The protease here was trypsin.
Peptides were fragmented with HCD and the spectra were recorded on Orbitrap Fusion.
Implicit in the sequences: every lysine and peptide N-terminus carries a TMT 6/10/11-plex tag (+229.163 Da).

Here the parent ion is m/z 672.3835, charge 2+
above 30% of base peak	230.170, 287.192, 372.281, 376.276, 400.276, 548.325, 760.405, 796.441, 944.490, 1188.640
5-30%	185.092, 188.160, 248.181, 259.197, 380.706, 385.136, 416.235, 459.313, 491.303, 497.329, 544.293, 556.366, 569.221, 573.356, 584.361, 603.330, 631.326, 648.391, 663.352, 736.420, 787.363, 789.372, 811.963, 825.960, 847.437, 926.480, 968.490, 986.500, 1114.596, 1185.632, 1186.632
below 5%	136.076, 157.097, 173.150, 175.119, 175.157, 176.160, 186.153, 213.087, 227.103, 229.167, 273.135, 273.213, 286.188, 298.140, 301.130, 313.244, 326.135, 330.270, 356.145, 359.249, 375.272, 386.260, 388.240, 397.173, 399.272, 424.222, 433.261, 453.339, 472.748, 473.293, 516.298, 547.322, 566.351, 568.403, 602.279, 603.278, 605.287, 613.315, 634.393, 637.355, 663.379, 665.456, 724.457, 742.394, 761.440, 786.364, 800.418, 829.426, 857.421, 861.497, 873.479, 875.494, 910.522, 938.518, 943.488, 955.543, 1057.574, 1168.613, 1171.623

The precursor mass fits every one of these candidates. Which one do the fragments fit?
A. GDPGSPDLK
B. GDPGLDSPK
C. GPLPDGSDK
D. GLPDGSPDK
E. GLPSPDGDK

(E)

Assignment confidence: secure, 99%
Assignments: 157.097 int(PS-CO), 185.092 int(PS), 213.087 int(PD), 230.170 tag ion, 259.197 a1, 287.192 b1, 359.249 y1-NH3, 372.281 a2, 376.276 y1, 380.706 y5(2+), 385.136 int(PDGD), 397.173 int(PSPD), 400.276 b2, 424.222 y6(2+), 472.748 y7(2+), 473.293 y2-H2O, 491.303 y2, 497.329 b3, 548.325 y3, 556.366 a4, 566.351 b4-H2O, 569.221 int(PSPDGD), 584.361 b4, 663.352 y4, 663.379 prec-H2O(2+), 742.394 y5-H2O, 760.405 y5, 796.441 b6, 829.426 y6-H2O, 847.437 y6, 926.480 y7-H2O, 944.490 y7, 968.490 b8, 1057.574 y8